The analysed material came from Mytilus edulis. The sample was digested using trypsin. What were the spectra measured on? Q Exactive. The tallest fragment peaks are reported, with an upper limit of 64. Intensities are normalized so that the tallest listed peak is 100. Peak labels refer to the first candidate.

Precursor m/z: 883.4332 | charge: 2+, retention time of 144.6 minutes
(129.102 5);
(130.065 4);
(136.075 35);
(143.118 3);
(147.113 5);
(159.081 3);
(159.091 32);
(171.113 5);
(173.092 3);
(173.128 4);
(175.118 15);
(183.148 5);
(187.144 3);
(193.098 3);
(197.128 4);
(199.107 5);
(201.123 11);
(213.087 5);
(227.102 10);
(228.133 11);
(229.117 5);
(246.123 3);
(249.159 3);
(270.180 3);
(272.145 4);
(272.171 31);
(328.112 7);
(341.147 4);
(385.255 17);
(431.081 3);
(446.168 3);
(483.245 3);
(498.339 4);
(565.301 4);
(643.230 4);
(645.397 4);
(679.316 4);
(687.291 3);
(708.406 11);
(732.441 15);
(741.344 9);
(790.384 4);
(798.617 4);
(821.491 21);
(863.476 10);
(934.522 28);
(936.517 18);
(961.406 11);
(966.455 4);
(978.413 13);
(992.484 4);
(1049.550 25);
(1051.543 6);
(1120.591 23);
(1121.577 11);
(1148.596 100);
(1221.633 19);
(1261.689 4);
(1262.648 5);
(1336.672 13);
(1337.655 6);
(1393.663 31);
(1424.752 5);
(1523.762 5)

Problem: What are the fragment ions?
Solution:
  175.118 y1
  272.171 y2
  385.255 y3
  498.339 y4
  645.397 y5
  732.441 y6
  863.476 y7
  934.522 y8
  1049.550 y9
  1120.591 y10
  1221.633 y11
  1336.672 y12
  1393.663 y13
  790.384 y14^2
  446.168 internal SWGD
  159.091 imm W

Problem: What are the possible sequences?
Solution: VSWGDTADAMSFIIPR, probability 99%

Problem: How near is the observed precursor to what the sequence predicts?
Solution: The calculated m/z comes out at 883.4325, for an error of +0.8 ppm.

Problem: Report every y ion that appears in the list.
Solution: y1, y2, y3, y4, y5, y6, y7, y8, y9, y10, y11, y12, y13 and y14.